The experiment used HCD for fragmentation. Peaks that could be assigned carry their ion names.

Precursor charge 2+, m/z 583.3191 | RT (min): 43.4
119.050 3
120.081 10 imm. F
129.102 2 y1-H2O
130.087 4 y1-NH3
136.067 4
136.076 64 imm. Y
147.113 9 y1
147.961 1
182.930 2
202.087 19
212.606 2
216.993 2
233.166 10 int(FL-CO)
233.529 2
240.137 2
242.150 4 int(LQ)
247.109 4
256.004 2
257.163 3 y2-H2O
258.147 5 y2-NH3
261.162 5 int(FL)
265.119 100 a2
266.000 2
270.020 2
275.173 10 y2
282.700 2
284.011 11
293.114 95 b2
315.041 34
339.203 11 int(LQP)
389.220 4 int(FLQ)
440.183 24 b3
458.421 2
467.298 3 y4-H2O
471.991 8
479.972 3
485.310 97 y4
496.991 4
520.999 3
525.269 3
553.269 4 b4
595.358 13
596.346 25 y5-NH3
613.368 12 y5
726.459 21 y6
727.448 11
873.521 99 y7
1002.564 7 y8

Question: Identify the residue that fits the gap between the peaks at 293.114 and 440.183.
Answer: gap=147.069; residue=phenylalanine (F); residue mass=147.068

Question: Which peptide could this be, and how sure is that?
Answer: YEFLQPLQK
How sure: 0.99

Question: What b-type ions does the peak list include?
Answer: b2, b3 and b4.

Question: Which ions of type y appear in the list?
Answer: y1, y2, y4, y5, y6, y7 and y8.

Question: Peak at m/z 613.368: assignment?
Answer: The peak at m/z 613.368 belongs to y5, i.e. the last 5 residues (QPLQK), charge 1+.

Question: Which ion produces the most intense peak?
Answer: The peak at m/z 265.119 is assigned to a2, which represents the first 2 residues (YE), charge 1+, minus CO.